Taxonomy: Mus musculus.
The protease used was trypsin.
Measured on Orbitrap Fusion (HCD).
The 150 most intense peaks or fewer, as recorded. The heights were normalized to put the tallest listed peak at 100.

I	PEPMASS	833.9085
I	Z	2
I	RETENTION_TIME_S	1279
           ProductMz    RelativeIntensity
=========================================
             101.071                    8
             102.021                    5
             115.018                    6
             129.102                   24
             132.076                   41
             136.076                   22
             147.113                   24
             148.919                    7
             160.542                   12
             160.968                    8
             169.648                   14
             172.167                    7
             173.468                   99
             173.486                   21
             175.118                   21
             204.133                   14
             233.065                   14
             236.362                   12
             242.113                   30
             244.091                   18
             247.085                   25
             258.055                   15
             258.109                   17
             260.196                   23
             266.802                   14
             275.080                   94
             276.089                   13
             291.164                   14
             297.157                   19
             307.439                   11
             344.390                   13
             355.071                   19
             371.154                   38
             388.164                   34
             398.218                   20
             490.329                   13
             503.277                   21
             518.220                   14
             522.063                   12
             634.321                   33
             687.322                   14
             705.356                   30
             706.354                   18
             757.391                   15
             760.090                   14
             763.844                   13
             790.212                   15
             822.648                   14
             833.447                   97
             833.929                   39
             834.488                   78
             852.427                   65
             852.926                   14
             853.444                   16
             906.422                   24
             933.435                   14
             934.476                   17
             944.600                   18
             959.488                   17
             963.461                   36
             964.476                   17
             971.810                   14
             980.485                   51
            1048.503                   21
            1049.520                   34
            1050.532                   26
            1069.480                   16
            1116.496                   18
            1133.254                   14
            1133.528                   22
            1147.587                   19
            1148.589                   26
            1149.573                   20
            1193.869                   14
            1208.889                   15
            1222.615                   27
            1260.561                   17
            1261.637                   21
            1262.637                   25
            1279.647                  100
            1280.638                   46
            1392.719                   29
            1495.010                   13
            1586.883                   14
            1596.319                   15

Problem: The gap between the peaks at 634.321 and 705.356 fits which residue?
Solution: Observed 71.035, residue mass 71.037, matched to alanine (A).

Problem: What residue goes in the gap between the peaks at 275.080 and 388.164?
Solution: Gap 113.084: leucine or isoleucine (L/I), residue mass 113.084.

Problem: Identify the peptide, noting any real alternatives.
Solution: NC(+57.02)IGK(+114.04)QFAMNELK
Confidence: 99%

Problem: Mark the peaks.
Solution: 1279.647 y10+, 275.080 b2+, 852.427 y7+, 980.485 y8+, 963.461 y8-NH3+, 388.164 b3+, 634.321 y5+, 705.356 y6+, 1392.719 y11+, 1222.615 y9+, 247.085 a2+, 1262.637 y10-H2O+ iso1, 129.102 y1-H2O+, 147.113 y1+, 260.196 y2+, 503.277 y4+, 1261.637 y10-H2O+, 706.354 y6+ iso1, 1260.561 b10-H2O+, 258.055 b2-NH3+, 687.322 b5+, 101.071 Imm-Q

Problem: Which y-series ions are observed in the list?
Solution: y1, y2, y4, y5, y6, y7, y8, y9, y10 and y11.

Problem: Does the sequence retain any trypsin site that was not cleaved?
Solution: Missed sites: 0.

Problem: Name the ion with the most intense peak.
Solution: m/z 1279.647: y10+, the last 10 residues (GKQFAMNELK), charge 1+.

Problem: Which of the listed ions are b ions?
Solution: b2, b3 and b5.